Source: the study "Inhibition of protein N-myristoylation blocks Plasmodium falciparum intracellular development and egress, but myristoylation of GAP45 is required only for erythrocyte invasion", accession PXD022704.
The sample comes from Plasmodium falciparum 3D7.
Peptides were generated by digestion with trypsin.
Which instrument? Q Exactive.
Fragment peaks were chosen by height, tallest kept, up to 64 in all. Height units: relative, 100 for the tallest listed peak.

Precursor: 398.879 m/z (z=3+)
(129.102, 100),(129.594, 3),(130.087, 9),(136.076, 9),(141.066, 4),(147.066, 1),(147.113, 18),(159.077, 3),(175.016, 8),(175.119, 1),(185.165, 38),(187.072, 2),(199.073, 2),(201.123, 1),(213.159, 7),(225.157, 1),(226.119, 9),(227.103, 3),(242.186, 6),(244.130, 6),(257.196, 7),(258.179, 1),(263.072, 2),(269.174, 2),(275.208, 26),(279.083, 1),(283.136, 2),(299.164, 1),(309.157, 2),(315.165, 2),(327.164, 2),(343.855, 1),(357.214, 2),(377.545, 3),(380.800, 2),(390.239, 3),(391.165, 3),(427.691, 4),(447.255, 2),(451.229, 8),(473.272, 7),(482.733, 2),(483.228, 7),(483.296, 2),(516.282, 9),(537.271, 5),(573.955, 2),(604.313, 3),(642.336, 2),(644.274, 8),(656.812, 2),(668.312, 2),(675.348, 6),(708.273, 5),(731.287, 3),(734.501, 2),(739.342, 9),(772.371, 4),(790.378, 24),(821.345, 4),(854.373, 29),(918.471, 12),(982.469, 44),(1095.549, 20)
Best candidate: VLKDAMM[Oxidation]DKK 95%
PTMs: oxidation on M7; Molecular formula: C50H91N13O16S2; Cleavages seen: 9 of 9; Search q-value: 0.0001; From protein: Heat shock 70 kDa protein (P11144); Residues the ladder does not order: none
Marked peaks: y1-H2O (129.102), y8 (982.469), a2 (185.165), y7 (854.373), y2 (275.208), y7-CH4SO (790.378), y9 (1095.549), y1 (147.113), y8-CH4SO (918.471), y6 (739.342), y1-NH3 (130.087), b2 (213.159), y4-CH4SO (473.272), y8-NH3(2+) (483.228), y2-H2O (257.196), KD internal (244.130), y6-CH4SO (675.348), LK internal (242.186), y4 (537.271), y7(2+) (427.691), precursor-CH4SO(3+) (377.545), DA-CO internal (159.077), M[Oxidation]DK internal (391.165), y3 (390.239), y5-CH4SO (604.313), y2-NH3(2+) (129.594), y5 (668.312), KDA internal (315.165), DA internal (187.072), y8-H2O(2+) (482.733), M[Oxidation]D internal (263.072), LKD internal (357.214), y2-NH3 (258.179), MM[Oxidation] internal (279.083)